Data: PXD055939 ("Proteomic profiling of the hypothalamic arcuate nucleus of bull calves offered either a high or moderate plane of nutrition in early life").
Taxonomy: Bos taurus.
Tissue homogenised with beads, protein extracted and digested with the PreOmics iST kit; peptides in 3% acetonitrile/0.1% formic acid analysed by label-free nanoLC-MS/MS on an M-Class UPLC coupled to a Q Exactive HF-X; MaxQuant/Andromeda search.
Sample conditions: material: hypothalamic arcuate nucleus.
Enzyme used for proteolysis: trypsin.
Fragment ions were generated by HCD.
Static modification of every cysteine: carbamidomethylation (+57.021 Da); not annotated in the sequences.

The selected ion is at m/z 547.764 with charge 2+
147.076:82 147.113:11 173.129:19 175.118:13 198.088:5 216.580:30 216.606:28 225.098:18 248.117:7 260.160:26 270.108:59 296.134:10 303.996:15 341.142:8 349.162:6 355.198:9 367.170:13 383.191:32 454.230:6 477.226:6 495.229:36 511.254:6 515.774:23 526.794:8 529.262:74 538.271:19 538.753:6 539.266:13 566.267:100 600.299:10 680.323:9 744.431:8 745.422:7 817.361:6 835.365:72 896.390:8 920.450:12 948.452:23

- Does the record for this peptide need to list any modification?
  The answer is no.

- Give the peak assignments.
  147.08 y1 +Q; 260.16 y2 +L; 529.26 y5 +PGD; 600.30 y6 +A; 225.10 b2 +HS; 296.13 b3 +A; 367.17 b4 +A; 495.23 b5 +Q; 248.12 b5++; 566.27 b6 +A; 835.37 b9 +PGD; 948.45 b10 +L; 511.25 y5-H2O; 349.16 b4-H2O; 817.36 b9-H2O; 538.27 a6; 270.11 internal PGD; 341.14 internal APGD; 383.19 internal PGDL

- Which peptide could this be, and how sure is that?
  HSAAQAPGDLQ, 0.99